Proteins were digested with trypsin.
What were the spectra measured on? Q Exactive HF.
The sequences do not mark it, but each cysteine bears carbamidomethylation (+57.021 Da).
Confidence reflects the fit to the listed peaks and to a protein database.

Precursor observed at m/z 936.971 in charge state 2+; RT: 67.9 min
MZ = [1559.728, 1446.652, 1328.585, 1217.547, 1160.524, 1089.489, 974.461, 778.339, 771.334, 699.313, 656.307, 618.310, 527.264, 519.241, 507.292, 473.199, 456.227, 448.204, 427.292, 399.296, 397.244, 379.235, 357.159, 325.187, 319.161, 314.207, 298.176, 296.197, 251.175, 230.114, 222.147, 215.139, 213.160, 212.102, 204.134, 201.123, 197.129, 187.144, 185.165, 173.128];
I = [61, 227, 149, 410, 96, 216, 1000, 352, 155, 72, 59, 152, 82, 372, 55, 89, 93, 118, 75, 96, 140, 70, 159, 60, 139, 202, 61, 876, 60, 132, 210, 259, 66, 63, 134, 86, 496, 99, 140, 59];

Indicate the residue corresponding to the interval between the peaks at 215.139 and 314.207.
The two peaks differ by 99.068; this matches valine (V), residue mass 99.068.

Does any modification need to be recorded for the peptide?
No, none.

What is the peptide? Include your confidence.
- ITVITQGADPVCVAEDGK | 99%

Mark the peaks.
204.13  y(2) +GK
319.16  y(3) +D
448.20  y(4) +E
519.24  y(5) +A
618.31  y(6) +V
778.34  y(7) +C
974.46  y(9) +PV
1089.49  y(10) +D
1160.52  y(11) +A
1217.55  y(12) +G
1446.65  y(14) +TQ
1559.73  y(15) +I
215.14  b(2) +IT
314.21  b(3) +V
427.29  b(4) +I
1328.59  y(13)-NH3
197.13  b(2)-H2O
296.20  b(3)-H2O
187.14  a(2)
399.30  a(4)
173.13  int(TV-CO)
185.17  int(VI-CO)
201.12  int(TV)
212.10  int(TQ-H2O)
213.16  int(VI)
230.11  int(TQ)
357.16  int(PVC)
456.23  int(PVCV)
527.26  int(PVCVA)
656.31  int(PVCVAE)

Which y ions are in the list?
y2, y3, y4, y5, y6, y7, y9, y10, y11, y12, y14 and y15.